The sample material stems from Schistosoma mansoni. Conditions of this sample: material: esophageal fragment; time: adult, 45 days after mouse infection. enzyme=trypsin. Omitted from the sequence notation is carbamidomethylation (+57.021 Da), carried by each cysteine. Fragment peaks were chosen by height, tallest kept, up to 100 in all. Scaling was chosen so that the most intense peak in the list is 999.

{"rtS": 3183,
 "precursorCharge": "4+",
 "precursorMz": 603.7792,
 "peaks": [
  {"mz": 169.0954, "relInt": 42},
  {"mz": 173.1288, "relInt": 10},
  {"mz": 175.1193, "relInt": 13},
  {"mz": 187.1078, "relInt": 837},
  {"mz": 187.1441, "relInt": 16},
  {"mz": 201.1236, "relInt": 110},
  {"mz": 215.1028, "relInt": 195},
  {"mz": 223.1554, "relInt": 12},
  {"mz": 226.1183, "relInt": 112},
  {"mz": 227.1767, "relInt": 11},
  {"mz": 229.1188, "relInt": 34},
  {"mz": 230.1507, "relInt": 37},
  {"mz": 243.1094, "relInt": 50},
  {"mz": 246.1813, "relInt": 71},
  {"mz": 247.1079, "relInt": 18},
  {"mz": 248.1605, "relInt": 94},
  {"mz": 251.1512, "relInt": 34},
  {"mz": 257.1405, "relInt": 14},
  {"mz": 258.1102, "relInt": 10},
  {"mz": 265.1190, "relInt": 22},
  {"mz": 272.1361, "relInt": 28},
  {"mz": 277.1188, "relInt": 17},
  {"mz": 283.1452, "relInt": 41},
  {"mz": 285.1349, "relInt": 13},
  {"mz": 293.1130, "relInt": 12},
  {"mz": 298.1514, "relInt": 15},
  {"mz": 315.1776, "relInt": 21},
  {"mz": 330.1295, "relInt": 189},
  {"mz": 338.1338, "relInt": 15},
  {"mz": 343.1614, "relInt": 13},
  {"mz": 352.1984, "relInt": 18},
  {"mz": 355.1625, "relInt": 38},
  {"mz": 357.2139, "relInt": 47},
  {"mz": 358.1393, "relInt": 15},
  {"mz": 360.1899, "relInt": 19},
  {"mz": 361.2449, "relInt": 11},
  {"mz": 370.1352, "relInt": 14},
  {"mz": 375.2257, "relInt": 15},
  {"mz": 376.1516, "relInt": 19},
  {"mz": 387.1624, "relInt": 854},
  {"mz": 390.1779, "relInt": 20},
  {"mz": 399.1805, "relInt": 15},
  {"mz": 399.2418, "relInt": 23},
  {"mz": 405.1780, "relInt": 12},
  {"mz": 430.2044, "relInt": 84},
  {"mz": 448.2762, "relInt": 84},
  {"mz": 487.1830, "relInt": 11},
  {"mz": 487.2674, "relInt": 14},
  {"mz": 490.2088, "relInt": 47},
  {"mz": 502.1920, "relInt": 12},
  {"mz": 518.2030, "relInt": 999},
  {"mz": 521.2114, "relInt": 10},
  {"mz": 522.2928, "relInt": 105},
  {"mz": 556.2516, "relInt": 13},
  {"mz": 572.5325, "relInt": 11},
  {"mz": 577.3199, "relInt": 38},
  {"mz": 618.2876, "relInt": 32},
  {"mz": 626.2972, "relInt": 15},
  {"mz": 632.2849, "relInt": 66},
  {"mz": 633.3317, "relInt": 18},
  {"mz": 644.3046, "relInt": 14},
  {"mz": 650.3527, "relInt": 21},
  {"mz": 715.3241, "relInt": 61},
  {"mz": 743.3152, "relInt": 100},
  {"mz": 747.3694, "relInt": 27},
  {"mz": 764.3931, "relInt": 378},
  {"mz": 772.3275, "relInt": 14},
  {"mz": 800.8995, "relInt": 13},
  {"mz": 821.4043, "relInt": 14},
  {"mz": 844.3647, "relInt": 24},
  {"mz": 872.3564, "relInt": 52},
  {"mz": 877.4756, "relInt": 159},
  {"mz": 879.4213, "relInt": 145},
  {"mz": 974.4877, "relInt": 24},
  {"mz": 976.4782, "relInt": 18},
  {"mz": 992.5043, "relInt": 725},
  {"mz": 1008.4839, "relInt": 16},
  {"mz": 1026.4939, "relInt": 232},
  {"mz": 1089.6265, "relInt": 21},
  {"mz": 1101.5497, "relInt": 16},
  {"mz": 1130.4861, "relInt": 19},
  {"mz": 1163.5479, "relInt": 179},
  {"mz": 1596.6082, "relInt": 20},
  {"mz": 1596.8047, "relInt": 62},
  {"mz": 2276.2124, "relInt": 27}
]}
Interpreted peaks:
- 248.1605: y2 +TK
- 361.2449: y3 +L
- 448.2762: y4 +S
- 577.3199: y5 +E
- 879.4213: y8 +NGM
- 1026.4939: y9 +F
- 1163.5479: y10 +H
- 272.1361: b2 +RD
- 387.1624: b3 +D
- 518.2030: b4 +M
- 743.3152: b6 +PQ
- 872.3564: b7 +E
- 230.1507: y2-18
- 747.3694: y7-18
- 1008.4839: y9-18
- 370.1352: b3-17
- 844.3647: b14-17(2+)
- 490.2088: a4
- 715.3241: a6
- 173.1288: SL-28 internal
- 201.1236: SL internal
- 223.1554: LH-28 internal
- 226.1183: PQ internal
- 247.1079: YT-18 internal
- 251.1512: LH internal
- 257.1405: HF-28 internal
- 258.1102: QE internal
- 265.1190: YT internal
- 285.1349: HF internal
- 293.1130: EY internal
- 352.1984: TLH internal
- 355.1625: PQE internal
- 399.1805: HFN internal
Call: RDDMPQEYTLHFNGMESLTK (near certain)
Mods: none
Monoisotopic mass: 2411.0886 Da
Precursor error: -0.4 ppm
Bonds covered: 12 of 19
Residues the ladder does not order: R1-D2, P5-Q6, Y8-L10, N13-M15, T19-K20